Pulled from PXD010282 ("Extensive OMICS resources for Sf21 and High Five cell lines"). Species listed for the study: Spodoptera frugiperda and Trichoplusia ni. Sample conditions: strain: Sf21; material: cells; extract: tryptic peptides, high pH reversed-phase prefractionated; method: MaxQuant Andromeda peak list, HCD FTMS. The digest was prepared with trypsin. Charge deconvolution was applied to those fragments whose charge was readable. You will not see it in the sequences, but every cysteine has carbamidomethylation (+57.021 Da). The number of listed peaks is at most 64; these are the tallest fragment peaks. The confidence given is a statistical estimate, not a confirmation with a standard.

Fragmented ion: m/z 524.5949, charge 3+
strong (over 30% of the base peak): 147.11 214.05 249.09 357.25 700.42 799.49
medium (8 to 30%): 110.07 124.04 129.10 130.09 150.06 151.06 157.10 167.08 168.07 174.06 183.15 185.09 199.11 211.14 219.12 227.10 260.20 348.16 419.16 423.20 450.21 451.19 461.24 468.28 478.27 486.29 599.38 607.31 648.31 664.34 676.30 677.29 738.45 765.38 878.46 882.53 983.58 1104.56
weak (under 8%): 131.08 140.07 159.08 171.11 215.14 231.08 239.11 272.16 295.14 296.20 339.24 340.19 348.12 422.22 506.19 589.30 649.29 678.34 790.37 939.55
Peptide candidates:
* QTTHPELSAEW[Dioxidation]LK, probability 0.90
Elemental formula: C69H106N18O24; Share of listed intensity explained: 31%; Protein match: 26S proteasome non-ATPase regulatory subunit 13 (LOC118280467, A0A2H1VPB4); Species: Spodoptera frugiperda; Precursor neutral mass: 1570.763 Da
Interpreted peaks: y(1) 147.11, y(2) 260.20, y(3) 478.27, y(4) 607.31, y(5) 678.34, y(6) 765.38, y(7) 878.46, y(9) 1104.56, y(1)-18 129.10, y(1)-17 130.09, y(3)-17 461.24, y(4)-18 589.30, b(4)-18 450.21, b(4)-17 451.19, b(6)-18 676.30, b(6)-17 677.29, b(7)-17 790.37, internal-LSA 272.16, internal-PEL 340.19, internal-AEW[Dioxidation] 419.16, internal-SAEW[Dioxidation] 506.19, imm(H) 110.07